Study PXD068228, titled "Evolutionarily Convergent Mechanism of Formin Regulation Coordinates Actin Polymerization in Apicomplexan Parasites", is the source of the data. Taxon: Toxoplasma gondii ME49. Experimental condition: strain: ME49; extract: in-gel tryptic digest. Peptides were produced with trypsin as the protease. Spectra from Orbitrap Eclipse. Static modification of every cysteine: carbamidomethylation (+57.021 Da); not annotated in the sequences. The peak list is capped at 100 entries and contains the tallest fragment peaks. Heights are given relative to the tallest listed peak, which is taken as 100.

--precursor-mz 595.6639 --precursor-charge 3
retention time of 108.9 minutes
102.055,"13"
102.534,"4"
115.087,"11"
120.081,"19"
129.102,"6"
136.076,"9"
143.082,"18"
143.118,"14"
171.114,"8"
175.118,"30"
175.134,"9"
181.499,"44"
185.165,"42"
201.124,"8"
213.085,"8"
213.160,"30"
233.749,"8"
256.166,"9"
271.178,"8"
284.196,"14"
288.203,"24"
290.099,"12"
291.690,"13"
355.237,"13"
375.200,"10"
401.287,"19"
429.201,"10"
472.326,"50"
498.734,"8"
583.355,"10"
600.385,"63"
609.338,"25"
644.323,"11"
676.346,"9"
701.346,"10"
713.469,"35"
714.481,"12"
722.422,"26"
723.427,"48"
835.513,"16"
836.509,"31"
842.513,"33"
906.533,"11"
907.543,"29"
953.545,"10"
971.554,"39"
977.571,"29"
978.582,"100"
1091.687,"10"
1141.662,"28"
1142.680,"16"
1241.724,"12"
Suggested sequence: AASSDIVGLEELQAIIR [secure]
PTMs: none; Chemical formula: C77H133N21O27; Calculated mass: 1783.9680 Da; Precursor error: +1.1 ppm; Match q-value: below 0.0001
Peaks accounted for: y(1) 175.118, y(2) 288.203, y(3) 401.287, y(4) 472.326, y(5) 600.385, y(6) 713.469, y(7) 842.513, y(8) 971.554, y(10) 1141.662, b(2) 143.082, b(7) 644.323, b(8) 701.346, y(2)-NH3 271.178, y(5)-NH3 583.355, y(8)-H2O 953.545, a(2) 115.087, int SSD 290.099, int GLEE 429.201, E immonium 102.055